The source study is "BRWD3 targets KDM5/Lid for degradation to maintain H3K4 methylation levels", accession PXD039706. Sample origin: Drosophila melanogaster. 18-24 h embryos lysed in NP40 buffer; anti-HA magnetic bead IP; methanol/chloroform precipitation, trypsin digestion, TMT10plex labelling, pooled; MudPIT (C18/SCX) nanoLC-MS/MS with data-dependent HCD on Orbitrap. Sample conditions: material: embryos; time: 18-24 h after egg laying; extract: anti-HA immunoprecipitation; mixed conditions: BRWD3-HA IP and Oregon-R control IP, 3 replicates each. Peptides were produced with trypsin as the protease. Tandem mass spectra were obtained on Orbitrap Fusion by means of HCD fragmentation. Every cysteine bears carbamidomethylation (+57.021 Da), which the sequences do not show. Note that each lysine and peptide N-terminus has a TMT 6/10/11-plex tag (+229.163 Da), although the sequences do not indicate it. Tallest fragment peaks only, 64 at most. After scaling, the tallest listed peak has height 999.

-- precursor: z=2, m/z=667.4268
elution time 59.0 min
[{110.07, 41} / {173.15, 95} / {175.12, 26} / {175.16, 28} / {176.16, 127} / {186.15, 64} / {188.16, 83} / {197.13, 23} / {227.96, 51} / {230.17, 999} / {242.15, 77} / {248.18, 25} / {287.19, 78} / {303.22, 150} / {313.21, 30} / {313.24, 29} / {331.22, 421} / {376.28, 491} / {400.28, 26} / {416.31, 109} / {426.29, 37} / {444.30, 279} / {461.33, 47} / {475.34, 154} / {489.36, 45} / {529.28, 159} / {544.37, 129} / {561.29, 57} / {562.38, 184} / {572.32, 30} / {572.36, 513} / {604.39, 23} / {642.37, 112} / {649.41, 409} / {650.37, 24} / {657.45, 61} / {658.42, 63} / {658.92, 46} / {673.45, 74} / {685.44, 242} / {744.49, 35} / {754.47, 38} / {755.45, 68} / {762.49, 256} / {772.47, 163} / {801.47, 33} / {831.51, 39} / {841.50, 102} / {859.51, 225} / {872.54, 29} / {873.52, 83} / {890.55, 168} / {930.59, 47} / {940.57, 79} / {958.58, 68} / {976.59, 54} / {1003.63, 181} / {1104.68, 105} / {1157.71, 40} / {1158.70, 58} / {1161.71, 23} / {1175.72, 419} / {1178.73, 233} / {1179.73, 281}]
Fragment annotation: y1 +K = 376.28, y2 +V = 475.34, y3 +S = 562.38, y4 +S = 649.41, y5 +L = 762.49, y6 +Q = 890.55, y7 +L = 1003.63, b1 +T = 331.22, b2 +L = 444.30, b3 +Q = 572.36, b4 +L = 685.44, b5 +S = 772.47, b6 +S = 859.51, b7 +V = 958.58, y5-H2O = 744.49, y6-H2O = 872.54, y6-NH3 = 873.52, b2-H2O = 426.29, b5-H2O = 754.47, b5-NH3 = 755.45, b6-H2O = 841.50, b7-H2O = 940.57, a1 = 303.22, a2 = 416.31, a3 = 544.37, a4 = 657.45, a6 = 831.51, a7 = 930.59, prec-H2O++ = 658.42, prec-NH3++ = 658.92, int. LQ = 242.15, intact tag = 230.17
Best candidate: TLQLSSVK (secure, 99%)
PTMs: only the fixed ones; Molecular formula: C54[13C]8H110N12[15N]2O17; Calculated mass: 1332.8382 Da; Precursor error: +0.6 ppm; Bonds covered: 7 of 7; Observed mass: 1332.839 Da; Specificity: one end was not made by the enzyme; Residues whose order the peaks leave open: none